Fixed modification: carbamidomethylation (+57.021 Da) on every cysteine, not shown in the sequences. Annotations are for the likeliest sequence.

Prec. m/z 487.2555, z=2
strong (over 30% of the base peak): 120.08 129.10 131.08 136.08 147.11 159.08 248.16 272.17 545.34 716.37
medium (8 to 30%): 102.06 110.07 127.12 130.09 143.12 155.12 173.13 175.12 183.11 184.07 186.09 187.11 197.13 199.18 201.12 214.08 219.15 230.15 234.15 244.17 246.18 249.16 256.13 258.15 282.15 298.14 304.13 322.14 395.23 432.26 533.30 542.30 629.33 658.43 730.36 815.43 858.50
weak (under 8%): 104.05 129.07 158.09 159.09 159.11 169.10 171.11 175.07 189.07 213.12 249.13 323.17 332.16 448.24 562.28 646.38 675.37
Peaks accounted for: 120.08: Imm-F | 129.10: y1-H2O | 130.09: y1-NH3 | 131.08: a2 | 147.11: y1 | 159.08: b2 | 230.15: a3 | 248.16: y2 | 258.15: b3 | 304.13: SSF-H2O internal | 322.14: SSF internal | 395.23: y3 | 542.30: y4 | 629.33: y5 | 716.37: y6 | 815.43: y7
Best match: SAVSSFFTK 99%
Chemical formula: C45H68N10O14 | Calculated mass: 972.4916 Da | Matched intensity: 47% | Observed mass: 972.496 Da | Order not shown by the fragments: S1-A2

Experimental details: The sample derives from Candida albicans. Isolated mitochondria; filter-aided sample preparation with trypsin digestion on 30 kDa spin filters; LC-MS/MS on an LTQ Orbitrap Elite. Conditions of this sample: material: isolated mitochondria; extract: FASP trypsin digest. Digestion: trypsin. Acquisition: HCD on LTQ Orbitrap Elite.